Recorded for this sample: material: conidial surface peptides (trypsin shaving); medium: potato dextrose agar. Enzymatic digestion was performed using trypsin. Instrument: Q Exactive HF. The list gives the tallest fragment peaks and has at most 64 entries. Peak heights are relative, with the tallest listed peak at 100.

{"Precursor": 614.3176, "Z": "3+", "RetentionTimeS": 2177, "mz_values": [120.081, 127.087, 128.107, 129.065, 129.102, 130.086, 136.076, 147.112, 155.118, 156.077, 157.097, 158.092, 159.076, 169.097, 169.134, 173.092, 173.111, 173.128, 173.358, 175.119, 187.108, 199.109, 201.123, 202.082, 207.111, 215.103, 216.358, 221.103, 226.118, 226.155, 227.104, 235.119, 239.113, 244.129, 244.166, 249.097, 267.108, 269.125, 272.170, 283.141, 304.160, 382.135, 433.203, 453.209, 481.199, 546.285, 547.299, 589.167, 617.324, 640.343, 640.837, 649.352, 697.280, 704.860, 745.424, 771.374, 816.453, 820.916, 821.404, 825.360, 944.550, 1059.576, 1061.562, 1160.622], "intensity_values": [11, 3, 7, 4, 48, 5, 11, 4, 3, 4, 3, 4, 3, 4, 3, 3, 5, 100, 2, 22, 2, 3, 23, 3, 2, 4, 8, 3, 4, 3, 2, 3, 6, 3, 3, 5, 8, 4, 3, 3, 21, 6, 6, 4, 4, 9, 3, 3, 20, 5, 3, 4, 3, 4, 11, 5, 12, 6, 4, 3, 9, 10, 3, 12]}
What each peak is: 175.119 [y1+ +R], 304.160 [y2+ +E], 433.203 [y3+ +E], 546.285 [y4+ +I], 617.324 [y5+ +A], 745.424 [y6+ +K], 816.453 [y7+ +A], 944.550 [y8+ +K], 1059.576 [y9+ +D], 1160.622 [y10+ +T], 649.352 [y11++ +H], 771.374 [y13++ +DE], 820.916 [y14++ +V], 201.123 [b2+ +SI], 158.092 [y1-NH3+], 640.343 [y11-H2O++], 640.837 [y11-NH3++], 704.860 [y12-H2O++], 173.128 [a2+], 187.108 [int(VD-CO)], 215.103 [int(VD)], 221.103 [int(HT-H2O)], 239.113 [int(HT)], 244.129 [int(DK)], 249.097 [int(EH-H2O)], 267.108 [int(EH)], 382.135 [int(DEH)], 481.199 [int(VDEH)]
Sequences that fit:
- SIVDEHTDKAKAIEER: confident
Modifications: none; Elemental formula: C77H129N23O29; Share of listed intensity explained: 64%; Bond coverage: 13 of 15; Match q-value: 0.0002; Neutral mass: 1839.931 Da; Residues the ladder does not order: S1-I2, D4-E5